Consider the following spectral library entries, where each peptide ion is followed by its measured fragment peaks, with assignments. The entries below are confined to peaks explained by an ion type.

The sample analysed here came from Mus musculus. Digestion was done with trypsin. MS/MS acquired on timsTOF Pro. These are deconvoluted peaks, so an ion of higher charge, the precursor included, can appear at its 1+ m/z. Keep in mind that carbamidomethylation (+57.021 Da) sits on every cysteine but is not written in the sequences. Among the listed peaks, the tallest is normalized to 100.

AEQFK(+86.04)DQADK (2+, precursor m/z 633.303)
[333.172, 2] [y3+]
[461.229, 1] [y4+]
[476.211, 1] [b4+]
[524.260, 6] [y8-H2O++]
[533.262, 5] [y8++]
[588.777, 2] [y9-H2O++]
[624.300, 12] [p-H2O++]
[690.344, 3] [b5+]
[790.394, 9] [y6+]
[805.372, 2] [b6+]
[937.460, 26] [y7+]
[1047.506, 3] [y8-H2O+]
[1065.523, 16] [y8+]
[1194.580, 3] [y9+]
[1265.600, 100] [p+]
P(correct): 0.90

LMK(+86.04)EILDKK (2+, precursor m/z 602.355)
[275.208, 1] [y2+]
[459.267, 2] [b3+]
[503.317, 2] [y4+]
[588.304, 1] [b4+]
[616.403, 1] [y5+]
[701.392, 2] [b5+]
[745.444, 5] [y6+]
[814.477, 1] [b6+]
[929.494, 2] [b7+]
[959.577, 12] [y7+]
[1090.619, 4] [y8+]
[1203.702, 100] [p+]
P(correct): 0.90